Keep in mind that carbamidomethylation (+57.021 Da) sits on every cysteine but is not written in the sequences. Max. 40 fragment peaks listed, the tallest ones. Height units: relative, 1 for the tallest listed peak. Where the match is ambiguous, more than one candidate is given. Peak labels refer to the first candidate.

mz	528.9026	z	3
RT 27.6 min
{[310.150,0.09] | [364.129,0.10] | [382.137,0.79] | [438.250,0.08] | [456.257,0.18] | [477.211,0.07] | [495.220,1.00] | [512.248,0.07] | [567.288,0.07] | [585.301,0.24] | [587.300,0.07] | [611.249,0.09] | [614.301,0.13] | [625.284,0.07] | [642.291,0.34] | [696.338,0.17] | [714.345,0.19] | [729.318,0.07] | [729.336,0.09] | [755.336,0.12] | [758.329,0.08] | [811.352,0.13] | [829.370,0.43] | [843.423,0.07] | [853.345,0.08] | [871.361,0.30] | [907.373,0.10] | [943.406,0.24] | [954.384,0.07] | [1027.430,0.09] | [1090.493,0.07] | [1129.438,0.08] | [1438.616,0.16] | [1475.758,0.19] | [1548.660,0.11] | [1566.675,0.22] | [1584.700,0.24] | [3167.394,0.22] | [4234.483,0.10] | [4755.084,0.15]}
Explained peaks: 456.257: y4, 585.301: y5, 714.345: y6, 829.370: y7, 943.406: y8, 1090.493: y9, 382.137: b3, 495.220: b4, 642.291: b5, 871.361: b7, 1129.438: b9, 438.250: y4-H2O, 567.288: y5-H2O, 696.338: y6-H2O, 811.352: y7-H2O, 1438.616: y12-NH3, 364.129: b3-H2O, 477.211: b4-H2O, 853.345: b7-H2O, 1584.700: parent, 310.150: internal HTA
Best candidate: (ac)-SHDLFNDEEHTAK
Confidence: 99%
Modifications: acetylation on the N-terminus | Formula: C67H97N19O26 | Precursor error: +0.5 ppm | Share of listed intensity explained: 70% | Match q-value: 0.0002 | Observed mass: 1583.686 Da | Order not fixed by the main ion series: S1-D3, H10-K13

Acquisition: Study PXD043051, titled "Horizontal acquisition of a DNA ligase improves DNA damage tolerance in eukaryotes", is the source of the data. The analysed material came from Adineta vaga. Sample details: material: whole animal soluble protein extract. Enzyme: trypsin. Measurements were performed with timsTOF Pro as the instrument.